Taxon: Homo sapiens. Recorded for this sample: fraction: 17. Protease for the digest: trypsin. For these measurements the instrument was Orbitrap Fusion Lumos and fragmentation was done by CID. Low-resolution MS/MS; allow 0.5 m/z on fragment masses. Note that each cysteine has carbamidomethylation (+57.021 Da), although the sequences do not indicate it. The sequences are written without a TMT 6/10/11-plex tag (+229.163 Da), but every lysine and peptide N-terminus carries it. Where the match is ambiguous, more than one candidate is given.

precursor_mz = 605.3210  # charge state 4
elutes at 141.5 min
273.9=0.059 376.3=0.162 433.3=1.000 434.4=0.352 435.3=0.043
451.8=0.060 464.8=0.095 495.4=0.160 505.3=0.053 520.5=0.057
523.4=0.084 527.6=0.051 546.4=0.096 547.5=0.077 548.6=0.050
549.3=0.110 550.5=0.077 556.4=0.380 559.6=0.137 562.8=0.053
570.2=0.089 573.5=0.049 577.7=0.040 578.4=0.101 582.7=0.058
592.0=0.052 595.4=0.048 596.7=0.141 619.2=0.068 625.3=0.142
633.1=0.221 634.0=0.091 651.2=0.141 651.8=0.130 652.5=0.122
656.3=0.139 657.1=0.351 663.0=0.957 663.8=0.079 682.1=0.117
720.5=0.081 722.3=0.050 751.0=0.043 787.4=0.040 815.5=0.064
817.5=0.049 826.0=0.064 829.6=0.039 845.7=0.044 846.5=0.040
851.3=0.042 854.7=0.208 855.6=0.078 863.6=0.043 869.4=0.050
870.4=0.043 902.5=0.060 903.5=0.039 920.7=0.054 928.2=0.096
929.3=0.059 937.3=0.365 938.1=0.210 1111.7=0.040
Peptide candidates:
#1 LLAEMDSQFDSTTGFLGK | 99%
PTMs: only the fixed ones | Chemical formula: C102[13C]8H174N22[15N]2O34S | Intensity explained: 39% | Bonds covered: 11 of 17 | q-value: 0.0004 | Source protein: BET1 homolog (BET1, O15155) | Protein positions: 63-80 | Order taken from the database: L1-A3, D10-G14
Interpreted peaks: y1 376.3; y2 433.3; y3 546.4; y10²⁺ 651.2; b3 527.6; b4 656.3; b5 787.4; b6 902.5; b7²⁺ 495.4; b9²⁺ 633.1; b14²⁺ 863.6; b15²⁺ 937.3; b14-H2O²⁺ 854.7; b15-H2O²⁺ 928.2; y2 isotope 434.4; b6 isotope 903.5